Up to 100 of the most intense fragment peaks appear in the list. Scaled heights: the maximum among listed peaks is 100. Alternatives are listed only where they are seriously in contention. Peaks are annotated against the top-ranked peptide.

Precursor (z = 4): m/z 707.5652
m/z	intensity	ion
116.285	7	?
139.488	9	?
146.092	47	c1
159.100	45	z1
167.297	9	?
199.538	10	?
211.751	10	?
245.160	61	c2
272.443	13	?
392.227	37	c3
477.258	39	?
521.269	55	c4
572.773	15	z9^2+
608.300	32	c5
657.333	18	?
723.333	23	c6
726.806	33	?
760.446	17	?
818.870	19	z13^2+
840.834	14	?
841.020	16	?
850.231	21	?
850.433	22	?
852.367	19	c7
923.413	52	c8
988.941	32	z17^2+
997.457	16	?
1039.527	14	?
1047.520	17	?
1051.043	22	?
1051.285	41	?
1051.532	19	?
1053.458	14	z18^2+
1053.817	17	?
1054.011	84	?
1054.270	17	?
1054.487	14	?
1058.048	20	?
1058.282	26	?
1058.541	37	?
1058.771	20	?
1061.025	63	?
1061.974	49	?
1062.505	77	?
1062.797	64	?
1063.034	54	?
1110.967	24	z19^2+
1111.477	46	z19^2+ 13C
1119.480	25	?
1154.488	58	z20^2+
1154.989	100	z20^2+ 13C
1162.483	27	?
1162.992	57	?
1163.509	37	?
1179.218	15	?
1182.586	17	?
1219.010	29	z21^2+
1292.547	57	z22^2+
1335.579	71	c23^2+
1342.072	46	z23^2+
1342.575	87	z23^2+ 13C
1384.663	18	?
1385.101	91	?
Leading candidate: QVFESDEAPDGNSYQDDQDDLKRR, very likely
Modifications: none; Molecular formula: C116H175N35O48; Theoretical neutral mass: 2826.2329 Da; Error: -0.4 ppm; Intensity explained: 45%; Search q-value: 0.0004; Protein match: Dedicator of cytokinesis protein 7 (DOCK7, Q96N67); Protein positions: 156-179; Taxon: Homo sapiens; Neutral mass: 2826.232 Da; Order not fixed by the main ion series: P9-G11, N12-Q15, D16-R23

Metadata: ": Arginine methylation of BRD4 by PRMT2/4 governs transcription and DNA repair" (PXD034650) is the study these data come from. Sampled organism(s): Homo sapiens. Sample conditions: strain: HEK293T; material: Myc-BRD4 immunoprecipitate gel band; genotype: overexpression of Myc-BRD4. Proteolytic enzyme: trypsin. Acquisition details: instrument Orbitrap Fusion Lumos, fragmentation ETD.